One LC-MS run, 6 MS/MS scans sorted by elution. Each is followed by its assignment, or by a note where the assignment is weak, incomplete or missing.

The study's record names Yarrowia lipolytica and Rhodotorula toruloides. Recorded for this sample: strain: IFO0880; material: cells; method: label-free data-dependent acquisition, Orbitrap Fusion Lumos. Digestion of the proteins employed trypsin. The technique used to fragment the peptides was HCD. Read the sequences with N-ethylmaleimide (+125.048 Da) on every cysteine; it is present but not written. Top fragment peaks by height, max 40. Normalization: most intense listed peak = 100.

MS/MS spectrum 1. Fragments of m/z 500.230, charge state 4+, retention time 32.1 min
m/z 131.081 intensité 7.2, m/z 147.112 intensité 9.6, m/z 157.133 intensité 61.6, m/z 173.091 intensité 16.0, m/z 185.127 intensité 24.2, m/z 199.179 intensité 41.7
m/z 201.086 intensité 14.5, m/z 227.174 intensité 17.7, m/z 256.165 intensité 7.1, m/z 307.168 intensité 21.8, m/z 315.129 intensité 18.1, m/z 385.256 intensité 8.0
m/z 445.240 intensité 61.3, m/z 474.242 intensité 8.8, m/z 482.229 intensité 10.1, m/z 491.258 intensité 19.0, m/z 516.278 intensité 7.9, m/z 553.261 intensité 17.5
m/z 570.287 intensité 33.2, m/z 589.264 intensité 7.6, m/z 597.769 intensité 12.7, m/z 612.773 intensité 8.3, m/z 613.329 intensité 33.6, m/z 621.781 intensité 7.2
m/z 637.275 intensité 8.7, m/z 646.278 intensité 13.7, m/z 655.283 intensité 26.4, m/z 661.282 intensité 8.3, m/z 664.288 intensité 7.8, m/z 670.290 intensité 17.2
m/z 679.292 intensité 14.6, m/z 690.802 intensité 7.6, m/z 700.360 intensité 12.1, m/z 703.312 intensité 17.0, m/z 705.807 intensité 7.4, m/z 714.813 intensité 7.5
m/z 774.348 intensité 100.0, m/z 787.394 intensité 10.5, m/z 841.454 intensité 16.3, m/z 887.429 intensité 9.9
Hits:
  ALAENAADSSSVASSPAPSNK with an aluminium ion in place of three protons (+23.958 Da) (unlocalised) (0.90)
Protein match: Ubinuclein middle domain-containing protein (FGENESH: predicted gene_1.498, A0A0K3C7K4) | Location: 33-53 | Protein's organism: Rhodotorula toruloides
Labelled peaks: a2 (157.133), y4 (445.240), y6 (613.329), b6 (570.287), b2 (185.127), y6 2+ (307.168), int. AEN (315.129), b6-NH3 (553.261), y14-H2O 2+ (670.290), int. AE-CO (173.091), y14 2+ (679.292), int. AE (201.086), y7 (700.360), y8 (787.394), b5-NH3 (482.229), y1 (147.112), y5 (516.278), y15 2+ (714.813), y15-H2O 2+ (705.807), y2 2+ (131.081), b3 (256.165)

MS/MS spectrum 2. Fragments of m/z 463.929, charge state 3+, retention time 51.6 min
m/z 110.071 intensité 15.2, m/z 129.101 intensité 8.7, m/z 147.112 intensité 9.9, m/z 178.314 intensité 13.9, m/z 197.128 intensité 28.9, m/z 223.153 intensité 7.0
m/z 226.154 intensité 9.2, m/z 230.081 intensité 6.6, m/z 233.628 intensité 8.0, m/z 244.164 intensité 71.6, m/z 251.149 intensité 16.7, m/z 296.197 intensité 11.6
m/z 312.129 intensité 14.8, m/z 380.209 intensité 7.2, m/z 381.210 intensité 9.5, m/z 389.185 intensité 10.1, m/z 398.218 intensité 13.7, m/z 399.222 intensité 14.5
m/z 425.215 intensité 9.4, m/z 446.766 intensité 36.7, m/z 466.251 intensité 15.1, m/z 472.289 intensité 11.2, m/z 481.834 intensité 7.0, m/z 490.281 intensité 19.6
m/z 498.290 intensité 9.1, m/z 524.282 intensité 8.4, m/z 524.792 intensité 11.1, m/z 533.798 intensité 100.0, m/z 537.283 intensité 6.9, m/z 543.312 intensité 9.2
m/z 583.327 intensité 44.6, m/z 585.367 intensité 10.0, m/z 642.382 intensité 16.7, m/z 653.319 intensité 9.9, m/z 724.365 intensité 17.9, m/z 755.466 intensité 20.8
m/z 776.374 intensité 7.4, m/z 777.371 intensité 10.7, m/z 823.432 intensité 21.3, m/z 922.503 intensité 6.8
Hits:
  (pyro)-ELVSSHLVEAVPK (0.75)
Labelled peaks: y10 2+ (533.798), y2 (244.164), y11 2+ (583.327), y8 2+ (446.766), a2 (197.128), y7 (755.466), y9 2+ (490.281), y6 (642.382), int. HL (251.149), imm(H) (110.071), int. SSH (312.129), int. VEAV (399.222), a3 (296.197), y10-H2O 2+ (524.792), y1 (147.112), int. SSHL (425.215), y2-H2O (226.154), y5 (543.312), y1-H2O (129.101), int. HL-CO (223.153)

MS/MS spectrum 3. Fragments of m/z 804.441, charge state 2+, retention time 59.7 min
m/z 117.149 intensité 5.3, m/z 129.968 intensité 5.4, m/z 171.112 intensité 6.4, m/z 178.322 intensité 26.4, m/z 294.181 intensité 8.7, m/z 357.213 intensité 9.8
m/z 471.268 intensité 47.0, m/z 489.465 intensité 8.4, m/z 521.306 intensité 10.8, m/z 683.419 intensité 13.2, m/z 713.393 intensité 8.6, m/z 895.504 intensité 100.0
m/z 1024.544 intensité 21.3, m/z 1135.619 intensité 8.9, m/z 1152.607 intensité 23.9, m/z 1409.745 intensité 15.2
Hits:
  VVSGLQEPDLVPGAAR (0.90)
Share of listed intensity explained: 77% | Cleavages seen: 6 of 15 | Order not fixed by the main ion series: S3-L5, P8-D9, L10-V11, P12-R16
Labelled peaks: y9 (895.504), y5 (471.268), y11 (1152.607), y10 (1024.544), y14 (1409.745), y7 (683.419), int. VSGL (357.213), b7 (713.393), int. GL (171.112)

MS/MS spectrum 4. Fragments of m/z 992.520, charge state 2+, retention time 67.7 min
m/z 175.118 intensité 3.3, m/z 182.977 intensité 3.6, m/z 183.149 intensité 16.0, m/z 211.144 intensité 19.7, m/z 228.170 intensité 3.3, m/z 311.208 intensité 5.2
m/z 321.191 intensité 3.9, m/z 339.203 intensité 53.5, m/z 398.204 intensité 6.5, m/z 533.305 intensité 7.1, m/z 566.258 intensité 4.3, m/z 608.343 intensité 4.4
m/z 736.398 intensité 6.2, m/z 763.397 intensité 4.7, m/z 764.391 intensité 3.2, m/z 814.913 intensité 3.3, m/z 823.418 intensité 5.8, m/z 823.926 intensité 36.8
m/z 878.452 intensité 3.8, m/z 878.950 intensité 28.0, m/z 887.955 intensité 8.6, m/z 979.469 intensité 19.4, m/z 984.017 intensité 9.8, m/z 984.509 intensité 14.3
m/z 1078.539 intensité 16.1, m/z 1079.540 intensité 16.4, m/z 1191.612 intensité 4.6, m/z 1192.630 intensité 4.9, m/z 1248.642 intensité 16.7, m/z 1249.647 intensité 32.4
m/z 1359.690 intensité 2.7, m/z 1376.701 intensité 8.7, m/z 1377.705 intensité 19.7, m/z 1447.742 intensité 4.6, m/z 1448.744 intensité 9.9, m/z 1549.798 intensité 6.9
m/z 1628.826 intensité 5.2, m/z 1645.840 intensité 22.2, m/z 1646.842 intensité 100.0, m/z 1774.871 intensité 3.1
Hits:
  PLQPTAQGLVSETEGTLSR (0.99)
Share of listed intensity explained: 49% | Cleavages seen: 11 of 18 | Order not fixed by the main ion series: P1-L2, P4-T5, S11-E12, T13-E14, G15-S18
Labelled peaks: b3 (339.203), y16 (1645.840), b2 (211.144), y9 (979.469), y12 (1248.642), y10 13C (1079.540), y10 (1078.539), a2 (183.149), parent-NH3 2+ (984.017), y13 (1376.701), y5 (533.305), int. QPTA (398.204), b7 (736.398), y16 2+ (823.418), a3 (311.208), y16-NH3 (1628.826), y7 (763.397), y14 (1447.742), y11 (1191.612), b6 (608.343), b3-H2O (321.191), y17-H2O 2+ (878.452), y1 (175.118), y16-NH3 2+ (814.913), y13-NH3 (1359.690)

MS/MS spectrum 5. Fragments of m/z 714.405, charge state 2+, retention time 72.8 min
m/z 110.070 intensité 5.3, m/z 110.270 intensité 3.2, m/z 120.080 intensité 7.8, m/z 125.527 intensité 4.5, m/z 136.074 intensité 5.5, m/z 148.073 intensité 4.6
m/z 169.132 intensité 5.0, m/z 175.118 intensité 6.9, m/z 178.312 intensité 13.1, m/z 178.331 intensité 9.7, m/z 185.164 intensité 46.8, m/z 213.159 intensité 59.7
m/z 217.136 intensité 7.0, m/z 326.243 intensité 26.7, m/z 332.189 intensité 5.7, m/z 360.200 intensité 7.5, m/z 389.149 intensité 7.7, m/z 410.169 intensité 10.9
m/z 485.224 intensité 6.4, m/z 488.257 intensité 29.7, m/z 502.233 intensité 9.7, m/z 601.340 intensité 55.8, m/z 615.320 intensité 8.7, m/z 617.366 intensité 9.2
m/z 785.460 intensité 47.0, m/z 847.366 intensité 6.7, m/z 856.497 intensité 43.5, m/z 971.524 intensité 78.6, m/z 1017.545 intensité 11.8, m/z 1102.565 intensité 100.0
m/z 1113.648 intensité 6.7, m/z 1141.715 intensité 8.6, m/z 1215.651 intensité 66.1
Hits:
  LVIMDAALIQNAR (0.99)
Share of listed intensity explained: 79% | Cleavages seen: 9 of 12 | Protein match: Chorismate synthase (FGENESH: predicted gene_5.249, A0A0K3CD71) | Location: 359-371 | Protein's organism: Rhodotorula toruloides | Order not fixed by the main ion series: L1-V2, A7-L8, N11-A12
Labelled peaks: y10 (1102.565), y9 (971.524), y11 (1215.651), b2 (213.159), y5 (601.340), y7 (785.460), a2 (185.164), y8 (856.497), y4 (488.257), b3 (326.243), int. MDAA (389.149), y3 (360.200), y1 (175.118)

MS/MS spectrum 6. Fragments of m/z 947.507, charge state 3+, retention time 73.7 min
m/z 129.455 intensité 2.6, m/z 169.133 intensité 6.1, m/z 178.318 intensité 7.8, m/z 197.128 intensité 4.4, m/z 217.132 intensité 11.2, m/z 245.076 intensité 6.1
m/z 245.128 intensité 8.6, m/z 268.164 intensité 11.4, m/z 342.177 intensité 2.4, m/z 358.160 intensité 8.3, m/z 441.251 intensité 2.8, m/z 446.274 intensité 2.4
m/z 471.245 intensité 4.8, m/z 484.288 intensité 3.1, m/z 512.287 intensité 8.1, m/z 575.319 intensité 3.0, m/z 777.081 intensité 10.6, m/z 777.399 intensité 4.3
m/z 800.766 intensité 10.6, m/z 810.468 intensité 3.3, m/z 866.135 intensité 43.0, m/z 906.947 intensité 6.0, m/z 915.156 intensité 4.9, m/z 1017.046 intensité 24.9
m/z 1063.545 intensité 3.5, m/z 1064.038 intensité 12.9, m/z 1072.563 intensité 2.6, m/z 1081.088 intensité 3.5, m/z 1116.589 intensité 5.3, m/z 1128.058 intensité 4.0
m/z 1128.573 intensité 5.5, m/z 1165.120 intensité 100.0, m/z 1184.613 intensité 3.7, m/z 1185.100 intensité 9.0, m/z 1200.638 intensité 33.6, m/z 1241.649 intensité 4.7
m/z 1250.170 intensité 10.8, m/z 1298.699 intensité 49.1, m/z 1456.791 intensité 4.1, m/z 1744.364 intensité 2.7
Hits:
  PFPVAPAQPLIRPPPYPSQPDEGLTR (0.90)
Share of listed intensity explained: 77% | Cleavages seen: 10 of 25 | Order not fixed by the main ion series: P9-D21, G23-R26
Labelled peaks: y21 2+ (1165.120), y24 2+ (1298.699), y24 3+ (866.135), y22 2+ (1200.638), y18 2+ (1017.046), int. PVA (268.164), a2 (217.132), y23 2+ (1250.170), b2 (245.128), b5 (512.287), int. DE (245.076), int. PV-CO (169.133), y20 2+ (1116.589), y25 3+ (915.156), y23-NH3 2+ (1241.649), int. PV (197.128), y19 2+ (1081.088), a5 (484.288), y5 (575.319), b4 (441.251), y19-NH3 2+ (1072.563), y4 (446.274), b3 (342.177)